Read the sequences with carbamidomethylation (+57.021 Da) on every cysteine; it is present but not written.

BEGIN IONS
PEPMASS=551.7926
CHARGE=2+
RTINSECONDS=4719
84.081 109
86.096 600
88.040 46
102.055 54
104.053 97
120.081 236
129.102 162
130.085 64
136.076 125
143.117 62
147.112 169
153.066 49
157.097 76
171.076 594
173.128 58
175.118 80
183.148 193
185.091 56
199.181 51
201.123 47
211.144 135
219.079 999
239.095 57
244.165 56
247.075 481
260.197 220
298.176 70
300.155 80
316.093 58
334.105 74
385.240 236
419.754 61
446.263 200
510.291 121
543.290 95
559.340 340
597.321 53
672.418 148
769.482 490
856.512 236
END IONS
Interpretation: DMSPILGELK
Assignment confidence: confident, 99%
Modified residues: none
Matched intensity: 79%
Backbone bonds with an ion: 7 of 9
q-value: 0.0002
Protein match: Exosome complex protein LRP1 (LRP1, P38801)
Position in protein: 72-81
Species: Saccharomyces cerevisiae
Peaks accounted for: 84.08 [Imm-K-NH3], 86.10 [Imm-L/I], 88.04 [a1], 102.06 [Imm-E], 104.05 [Imm-M], 129.10 [y1-H2O], 130.09 [y1-NH3], 147.11 [y1], 157.10 [int. SP-CO], 183.15 [int. PI-CO], 185.09 [int. SP], 211.14 [int. PI], 219.08 [a2], 247.08 [b2], 260.20 [y2], 298.18 [int. SPI], 300.16 [int. LGE], 316.09 [b3-H2O], 334.11 [b3], 385.24 [y7++], 419.75 [y8-H2O++], 446.26 [y4], 510.29 [int. PILGE], 543.29 [precursor-NH3++], 559.34 [y5], 672.42 [y6], 769.48 [y7], 856.51 [y8]

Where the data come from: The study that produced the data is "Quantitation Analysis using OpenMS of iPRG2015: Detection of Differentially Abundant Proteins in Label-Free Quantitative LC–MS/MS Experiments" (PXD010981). The sample was prepared from Saccharomyces cerevisiae. Sample details: strain: S288c (ATCC 204508); material: tryptic digest of whole cells with spiked-in protein digests; spike-in mixture: sample 1. Digestion of the proteins employed trypsin. Mass spectrometer: Q Exactive. Fragmentation method: HCD.